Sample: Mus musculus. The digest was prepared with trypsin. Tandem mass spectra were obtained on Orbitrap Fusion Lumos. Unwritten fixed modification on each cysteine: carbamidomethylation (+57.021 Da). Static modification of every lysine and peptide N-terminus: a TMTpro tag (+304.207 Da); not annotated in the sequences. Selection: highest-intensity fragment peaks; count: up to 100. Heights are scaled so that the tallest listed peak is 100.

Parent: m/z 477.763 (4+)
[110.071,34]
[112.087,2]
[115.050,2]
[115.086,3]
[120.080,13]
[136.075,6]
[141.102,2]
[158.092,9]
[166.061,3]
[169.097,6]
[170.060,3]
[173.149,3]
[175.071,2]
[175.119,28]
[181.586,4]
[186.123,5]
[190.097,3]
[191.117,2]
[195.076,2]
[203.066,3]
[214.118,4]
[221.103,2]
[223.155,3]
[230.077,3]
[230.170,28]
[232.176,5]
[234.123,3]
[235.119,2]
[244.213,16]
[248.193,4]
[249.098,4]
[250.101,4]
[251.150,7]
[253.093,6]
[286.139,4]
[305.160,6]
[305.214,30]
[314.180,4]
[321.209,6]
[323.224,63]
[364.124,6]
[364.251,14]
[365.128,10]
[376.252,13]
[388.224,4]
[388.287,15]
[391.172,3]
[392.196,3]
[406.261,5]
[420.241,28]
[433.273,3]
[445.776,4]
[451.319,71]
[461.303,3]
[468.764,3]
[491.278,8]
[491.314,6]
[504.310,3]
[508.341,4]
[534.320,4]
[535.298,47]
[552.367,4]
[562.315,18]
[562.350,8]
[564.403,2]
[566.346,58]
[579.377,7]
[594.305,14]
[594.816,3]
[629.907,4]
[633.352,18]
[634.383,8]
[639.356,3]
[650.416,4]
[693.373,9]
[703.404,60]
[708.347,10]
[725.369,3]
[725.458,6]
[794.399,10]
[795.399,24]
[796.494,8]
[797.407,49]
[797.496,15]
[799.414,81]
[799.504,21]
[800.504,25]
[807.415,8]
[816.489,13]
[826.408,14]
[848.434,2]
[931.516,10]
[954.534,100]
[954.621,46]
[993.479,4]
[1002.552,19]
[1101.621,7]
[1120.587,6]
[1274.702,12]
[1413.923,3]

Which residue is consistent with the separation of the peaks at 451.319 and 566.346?
For a gap of 115.027, the match is aspartate (D), with residue mass 115.027.

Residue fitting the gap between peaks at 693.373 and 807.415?
The peaks are 114.042 apart, matching asparagine (N) with residue mass 114.043.

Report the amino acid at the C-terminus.
Residue: lysine (K).

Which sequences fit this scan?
{"VSSDNVADLHDK": "confident"}

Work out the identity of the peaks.
imm(H) 110.07
internal VAD 286.14
whole tag 305.21
y1 451.32
b2 491.31
y2 566.35
b4 693.37
y3 703.40
b5 807.42
y4 816.49
y5 931.52
y6 1002.55
y7 1101.62

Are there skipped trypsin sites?
Missed sites: 0.